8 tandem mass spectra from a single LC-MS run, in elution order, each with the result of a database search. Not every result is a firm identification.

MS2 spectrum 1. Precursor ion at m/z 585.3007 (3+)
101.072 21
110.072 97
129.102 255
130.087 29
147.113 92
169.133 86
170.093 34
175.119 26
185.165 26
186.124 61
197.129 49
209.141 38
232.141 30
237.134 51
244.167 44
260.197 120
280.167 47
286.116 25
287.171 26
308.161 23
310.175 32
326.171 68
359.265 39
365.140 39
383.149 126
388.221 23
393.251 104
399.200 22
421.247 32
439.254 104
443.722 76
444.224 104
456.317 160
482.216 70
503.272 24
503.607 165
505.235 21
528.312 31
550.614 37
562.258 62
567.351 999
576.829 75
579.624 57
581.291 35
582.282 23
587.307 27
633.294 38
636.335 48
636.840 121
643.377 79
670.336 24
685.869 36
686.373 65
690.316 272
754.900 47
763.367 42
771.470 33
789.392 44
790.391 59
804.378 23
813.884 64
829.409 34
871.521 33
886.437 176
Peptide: unassigned
Part of the spectrum fits: NMHVVTGKPVGAGGSEGR, 3+, precursor 584.97. Ions: y1 175.119, y2 232.141, b3 383.149, b4 482.216, y5 505.235, y6 562.258, y7 633.294, y8 690.316, y10 886.437

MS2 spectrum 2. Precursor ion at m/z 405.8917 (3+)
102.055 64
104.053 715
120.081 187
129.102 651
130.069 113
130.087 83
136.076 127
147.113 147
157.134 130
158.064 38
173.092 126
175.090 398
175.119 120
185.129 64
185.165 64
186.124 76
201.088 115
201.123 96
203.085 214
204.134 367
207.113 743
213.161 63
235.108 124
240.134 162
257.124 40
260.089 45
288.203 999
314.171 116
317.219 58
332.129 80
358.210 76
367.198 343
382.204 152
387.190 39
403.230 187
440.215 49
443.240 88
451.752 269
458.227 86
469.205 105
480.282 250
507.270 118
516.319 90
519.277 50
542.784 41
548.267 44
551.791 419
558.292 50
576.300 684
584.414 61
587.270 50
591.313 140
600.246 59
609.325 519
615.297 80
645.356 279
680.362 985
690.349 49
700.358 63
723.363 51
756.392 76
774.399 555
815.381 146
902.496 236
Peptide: unassigned

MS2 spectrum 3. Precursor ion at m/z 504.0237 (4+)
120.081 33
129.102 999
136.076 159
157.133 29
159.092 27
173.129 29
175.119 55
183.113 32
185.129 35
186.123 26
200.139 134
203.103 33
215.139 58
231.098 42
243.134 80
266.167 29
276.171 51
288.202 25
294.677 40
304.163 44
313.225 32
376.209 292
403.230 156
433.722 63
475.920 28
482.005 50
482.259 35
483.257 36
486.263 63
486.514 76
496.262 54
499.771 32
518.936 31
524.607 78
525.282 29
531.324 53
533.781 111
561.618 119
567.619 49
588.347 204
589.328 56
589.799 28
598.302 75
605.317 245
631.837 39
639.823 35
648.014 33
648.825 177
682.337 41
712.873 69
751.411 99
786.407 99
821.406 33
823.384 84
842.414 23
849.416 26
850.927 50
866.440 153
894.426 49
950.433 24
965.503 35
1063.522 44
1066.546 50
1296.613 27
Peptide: no reliable match

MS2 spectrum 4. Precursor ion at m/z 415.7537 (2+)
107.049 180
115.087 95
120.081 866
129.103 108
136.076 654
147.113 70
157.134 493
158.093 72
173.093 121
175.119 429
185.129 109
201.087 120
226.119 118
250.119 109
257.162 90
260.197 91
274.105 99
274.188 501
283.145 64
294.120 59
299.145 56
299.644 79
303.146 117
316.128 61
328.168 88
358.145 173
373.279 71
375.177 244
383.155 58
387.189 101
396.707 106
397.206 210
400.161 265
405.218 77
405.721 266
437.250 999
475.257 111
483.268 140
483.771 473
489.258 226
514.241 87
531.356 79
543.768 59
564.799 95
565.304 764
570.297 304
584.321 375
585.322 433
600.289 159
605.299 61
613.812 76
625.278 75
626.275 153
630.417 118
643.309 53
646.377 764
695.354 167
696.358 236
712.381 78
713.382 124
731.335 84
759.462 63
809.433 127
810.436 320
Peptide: ALSGEILK (leaning)
Fragment ions:
y1	147.113
y2	260.197
y3	373.279
y6	646.377
y7	759.462
b2	185.129
y1-18	129.103
a2	157.134

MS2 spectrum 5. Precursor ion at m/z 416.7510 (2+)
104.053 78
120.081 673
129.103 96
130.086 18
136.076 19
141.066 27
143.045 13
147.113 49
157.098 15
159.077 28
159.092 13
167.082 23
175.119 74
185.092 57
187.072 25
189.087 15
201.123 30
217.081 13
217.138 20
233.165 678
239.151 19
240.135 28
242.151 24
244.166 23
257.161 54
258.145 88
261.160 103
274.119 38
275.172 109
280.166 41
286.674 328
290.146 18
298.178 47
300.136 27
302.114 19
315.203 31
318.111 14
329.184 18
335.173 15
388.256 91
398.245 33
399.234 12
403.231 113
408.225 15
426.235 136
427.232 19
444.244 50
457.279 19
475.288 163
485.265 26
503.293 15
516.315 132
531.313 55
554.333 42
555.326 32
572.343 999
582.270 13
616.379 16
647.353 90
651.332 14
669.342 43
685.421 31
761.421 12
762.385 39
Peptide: FLPSIQK (confident)
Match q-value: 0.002
Protein: Trans-1,2-dihydrobenzene-1,2-diol dehydrogenase (Celly_2701, F0RAF5)
Protein positions: 128-134
Fragment ions:
y1	147.113
y2	275.172
y3	388.256
y4	475.288
y5	572.343
y5^2+	286.674
y6	685.421
b2	261.160
y1-18	129.103
y1-17	130.086
y2-18	257.161
y2-17	258.145
y4-18	457.279
y5-18	554.333
b4-18	427.232
a2	233.165
internal-PS-28	157.098
internal-PS-18	167.082
internal-PS	185.092
internal-SI	201.123
internal-IQ	242.151
internal-LPS-18	280.166
internal-LPS	298.178
internal-SIQ	329.184
internal-PSIQ	426.235
F immonium	120.081

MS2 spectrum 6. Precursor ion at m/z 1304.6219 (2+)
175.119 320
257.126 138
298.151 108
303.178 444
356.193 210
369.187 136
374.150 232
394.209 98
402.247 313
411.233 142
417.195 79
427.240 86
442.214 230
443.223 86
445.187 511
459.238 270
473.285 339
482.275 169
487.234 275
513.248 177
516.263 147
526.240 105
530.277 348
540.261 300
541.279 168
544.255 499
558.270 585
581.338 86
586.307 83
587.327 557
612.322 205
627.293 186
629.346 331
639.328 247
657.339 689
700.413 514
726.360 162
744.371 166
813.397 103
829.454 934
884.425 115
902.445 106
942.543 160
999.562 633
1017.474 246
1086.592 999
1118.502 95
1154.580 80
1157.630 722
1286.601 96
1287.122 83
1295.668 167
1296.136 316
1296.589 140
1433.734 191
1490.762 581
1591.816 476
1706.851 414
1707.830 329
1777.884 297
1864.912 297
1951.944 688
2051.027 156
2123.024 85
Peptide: unassigned

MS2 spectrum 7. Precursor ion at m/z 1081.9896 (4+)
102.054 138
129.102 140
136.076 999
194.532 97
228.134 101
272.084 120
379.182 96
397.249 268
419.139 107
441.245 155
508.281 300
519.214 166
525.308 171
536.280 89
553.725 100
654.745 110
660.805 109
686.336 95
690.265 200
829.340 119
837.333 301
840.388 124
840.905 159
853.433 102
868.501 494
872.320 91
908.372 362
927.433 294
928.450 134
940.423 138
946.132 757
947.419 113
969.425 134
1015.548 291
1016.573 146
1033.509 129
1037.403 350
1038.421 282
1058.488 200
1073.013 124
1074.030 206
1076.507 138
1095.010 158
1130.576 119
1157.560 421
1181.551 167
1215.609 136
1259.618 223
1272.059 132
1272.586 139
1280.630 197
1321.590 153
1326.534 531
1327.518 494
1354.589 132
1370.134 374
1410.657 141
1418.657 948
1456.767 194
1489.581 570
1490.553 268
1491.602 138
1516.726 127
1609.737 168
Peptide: not identified

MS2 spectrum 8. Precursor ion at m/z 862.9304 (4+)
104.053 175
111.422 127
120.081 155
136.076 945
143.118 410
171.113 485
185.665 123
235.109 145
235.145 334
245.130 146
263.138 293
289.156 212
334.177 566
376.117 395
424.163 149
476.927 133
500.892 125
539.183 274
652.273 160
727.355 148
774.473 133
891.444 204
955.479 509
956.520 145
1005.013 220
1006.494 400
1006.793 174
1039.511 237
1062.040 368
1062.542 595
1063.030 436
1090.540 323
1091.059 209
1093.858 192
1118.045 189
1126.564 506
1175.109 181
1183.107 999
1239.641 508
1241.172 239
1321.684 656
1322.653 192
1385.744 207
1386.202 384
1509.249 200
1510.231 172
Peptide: VAYVDMEYILENVEEYREATEQLASKVEK (fairly confident)
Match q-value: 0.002
Protein: Outer membrane chaperone Skp (OmpH) (Celly_1947, F0RD68)
Protein positions: 26-54
Fragment ions:
y7	774.473
y16^2+	955.479
y17^2+	1005.013
y18^2+	1062.040
y19^2+	1126.564
y20^2+	1183.107
y21^2+	1239.641
b2	171.113
b3	334.177
y19-17^2+	1118.045
a2	143.118
internal-AY	235.109
internal-YV-28	235.145
internal-YV	263.138
internal-DME	376.117
internal-DMEY	539.183
M immonium	104.053
Y immonium	136.076
y18^2+ isotope	1062.542

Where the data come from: Species listed for the study: Cellulophaga lytica and Pseudosulfitobacter pseudonitzschiae. Digested with trypsin. Spectra were acquired by HCD fragmentation; the instrument was Orbitrap Exploris 480.